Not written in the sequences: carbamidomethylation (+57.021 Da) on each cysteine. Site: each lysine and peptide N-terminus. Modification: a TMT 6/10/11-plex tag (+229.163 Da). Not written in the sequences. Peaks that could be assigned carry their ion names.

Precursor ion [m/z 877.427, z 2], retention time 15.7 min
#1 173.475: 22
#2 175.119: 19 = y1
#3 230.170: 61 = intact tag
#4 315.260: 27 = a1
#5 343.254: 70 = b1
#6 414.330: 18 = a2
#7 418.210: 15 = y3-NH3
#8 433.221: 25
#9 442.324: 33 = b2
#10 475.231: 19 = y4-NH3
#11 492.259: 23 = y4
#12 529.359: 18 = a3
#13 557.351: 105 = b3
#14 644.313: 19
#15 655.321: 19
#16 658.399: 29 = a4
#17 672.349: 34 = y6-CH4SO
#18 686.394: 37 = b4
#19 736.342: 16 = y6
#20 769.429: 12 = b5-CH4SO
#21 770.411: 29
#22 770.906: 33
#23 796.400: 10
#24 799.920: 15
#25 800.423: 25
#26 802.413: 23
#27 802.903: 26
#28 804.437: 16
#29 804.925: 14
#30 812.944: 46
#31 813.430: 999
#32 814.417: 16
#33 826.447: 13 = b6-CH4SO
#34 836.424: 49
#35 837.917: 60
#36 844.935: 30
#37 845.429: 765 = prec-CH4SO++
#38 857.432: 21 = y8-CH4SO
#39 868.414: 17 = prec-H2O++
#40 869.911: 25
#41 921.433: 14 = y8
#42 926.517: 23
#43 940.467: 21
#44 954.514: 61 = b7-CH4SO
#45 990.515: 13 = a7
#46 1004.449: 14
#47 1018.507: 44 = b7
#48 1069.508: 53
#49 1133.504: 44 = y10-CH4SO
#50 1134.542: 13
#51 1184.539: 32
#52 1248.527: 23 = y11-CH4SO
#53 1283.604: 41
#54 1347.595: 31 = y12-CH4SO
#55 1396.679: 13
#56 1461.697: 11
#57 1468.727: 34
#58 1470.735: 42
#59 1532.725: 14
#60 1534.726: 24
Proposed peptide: LVDEM[+15.9949]GQPM[+15.9949]GPYR (90%)
Modified residues: oxidation on M5 and oxidation on M9
Chemical formula: C72[13C]4H121N18[15N]O24S2
Calculated monoisotopic mass: 1752.8378 Da
Explained intensity: 46%
Backbone bonds with an ion: 8 of 12
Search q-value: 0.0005
Source protein: PPM-type phosphatase domain-containing protein (CHLRE_01g030200v5, A8HQG8)
Residues: 305-317
Neutral mass: 1752.839 Da
Order not fixed by the main ion series: G6-Q7, P8-M9, G10-Y12

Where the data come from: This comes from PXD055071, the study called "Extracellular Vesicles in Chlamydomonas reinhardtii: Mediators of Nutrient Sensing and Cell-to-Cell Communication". The sample comes from Chlamydomonas reinhardtii. Recorded for this sample: material: extracellular vesicles from culture medium. Protease: trypsin. Fragmentation by HCD; spectra measured on Orbitrap Fusion.